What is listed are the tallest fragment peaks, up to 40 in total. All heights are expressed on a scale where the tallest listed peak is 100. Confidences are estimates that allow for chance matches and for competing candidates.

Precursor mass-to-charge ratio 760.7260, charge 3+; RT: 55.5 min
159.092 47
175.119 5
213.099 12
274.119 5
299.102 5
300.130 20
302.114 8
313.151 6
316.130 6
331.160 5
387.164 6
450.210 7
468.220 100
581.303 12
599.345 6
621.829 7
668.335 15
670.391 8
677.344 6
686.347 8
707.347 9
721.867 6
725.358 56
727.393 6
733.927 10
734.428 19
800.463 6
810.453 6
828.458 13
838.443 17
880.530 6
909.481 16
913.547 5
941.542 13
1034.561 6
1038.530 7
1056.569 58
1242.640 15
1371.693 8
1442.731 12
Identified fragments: 213.099: y2 +GH; 300.130: y3 +S; 468.220: y5 +PA; 581.303: y6 +L; 668.335: y7 +S; 725.358: y8 +G; 838.443: y9 +L; 909.481: y10 +A; 1038.530: y11 +E; 599.345: b5; 670.391: b6 +A; 828.458: b8 +GT; 941.542: b9 +L; 1056.569: b10 +D; 1242.640: b11 +W; 621.829: b11(2+); 1371.693: b12 +E; 686.347: b12(2+); 1442.731: b13 +A; 721.867: b13(2+); 450.210: y5-H2O; 707.347: y8-H2O; 810.453: b8-H2O; 677.344: b12-H2O(2+); 800.463: a8; 913.547: a9; 274.119: internal DW-CO; 302.114: internal DW; 313.151: internal PASG; 316.130: internal WE; 331.160: internal TAGT; 387.164: internal WEA; 159.092: immonium W
Possible peptides:
1. IRDLTAGTLDWEALGSLPASGH - 99%
Elemental formula: C100H158N28O33
Precursor mass error: +0.7 ppm
Cleavages seen: 14 of 21
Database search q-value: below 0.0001
Protein: Multifunctional fusion protein (glyQS, Q0RP65)
Residues: 1048-1069
Protein's organism: Frankia alni
Residues the ladder does not order: I1-T5, G7-T8, P18-A19, G21-H22

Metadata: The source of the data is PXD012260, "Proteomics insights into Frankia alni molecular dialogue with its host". This sample is of Frankia alni ACN14a origin. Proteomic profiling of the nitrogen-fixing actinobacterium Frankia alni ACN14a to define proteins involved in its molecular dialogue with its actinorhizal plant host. Sample details: strain: ACN14a. Protease used: trypsin. Instrument | Q Exactive.